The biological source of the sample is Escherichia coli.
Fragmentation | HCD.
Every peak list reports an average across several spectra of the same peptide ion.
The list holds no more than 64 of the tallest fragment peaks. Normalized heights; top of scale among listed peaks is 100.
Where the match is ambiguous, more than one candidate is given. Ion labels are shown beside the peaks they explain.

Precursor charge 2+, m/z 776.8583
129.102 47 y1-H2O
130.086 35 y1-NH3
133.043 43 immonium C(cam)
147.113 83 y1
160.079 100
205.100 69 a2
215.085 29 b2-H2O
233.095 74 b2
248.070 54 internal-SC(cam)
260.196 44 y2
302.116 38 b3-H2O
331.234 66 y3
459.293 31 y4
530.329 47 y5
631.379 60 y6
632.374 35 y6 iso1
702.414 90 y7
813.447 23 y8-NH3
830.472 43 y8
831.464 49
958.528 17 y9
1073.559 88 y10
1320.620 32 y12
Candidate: MTSC(cam)N(deam)QQATAQALK (near certain)
Chemical formula: C61H105N19O24S2 | Calculated mass: 1551.7021 Da | Intensity explained: 88% | Backbone bonds with an ion: 11 of 13 | Source protein: Phosphate starvation-inducible protein PsiF (psiF, P0AFM4) | Residues: 33-46 | Protein's organism: Escherichia coli | Order not shown by the fragments: M1-T2, S3-C4